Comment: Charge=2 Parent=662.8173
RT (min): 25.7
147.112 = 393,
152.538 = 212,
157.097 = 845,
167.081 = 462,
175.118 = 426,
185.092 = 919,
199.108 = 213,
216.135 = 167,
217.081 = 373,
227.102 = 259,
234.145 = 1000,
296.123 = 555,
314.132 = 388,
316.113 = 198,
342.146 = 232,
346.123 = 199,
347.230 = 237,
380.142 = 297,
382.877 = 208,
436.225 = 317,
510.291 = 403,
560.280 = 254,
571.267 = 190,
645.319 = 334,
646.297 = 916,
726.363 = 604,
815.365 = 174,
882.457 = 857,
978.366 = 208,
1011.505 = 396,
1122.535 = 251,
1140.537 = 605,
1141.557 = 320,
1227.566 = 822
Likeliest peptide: PSEEGVSEYLSK
How sure: very high, 99%
Calculated monoisotopic mass: 1323.6194 Da; Precursor error: +0.5 ppm; Matched intensity: 70%; Backbone bonds with an ion: 9 of 11; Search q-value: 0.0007; Stretches of unproven order: G5-V6, S7-E8
Fragment annotation: 147.112 y(1) | 234.145 y(2) | 347.230 y(3) | 510.291 y(4) | 726.363 y(6) | 882.457 y(8) | 1011.505 y(9) | 1140.537 y(10) | 1227.566 y(11) | 185.092 b(2) | 314.132 b(3) | 216.135 y(2)-H2O | 1122.535 y(10)-H2O | 167.081 b(2)-H2O | 296.123 b(3)-H2O | 157.097 a(2) | 217.081 int SE | 316.113 int EEG | 346.123 int SEE | 380.142 int SEY

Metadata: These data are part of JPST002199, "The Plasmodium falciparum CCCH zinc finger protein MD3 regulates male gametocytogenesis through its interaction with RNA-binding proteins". Sample conditions: organism: Plasmodium falciparum. Protein cleavage by trypsin. Note that fragmentation was by HCD.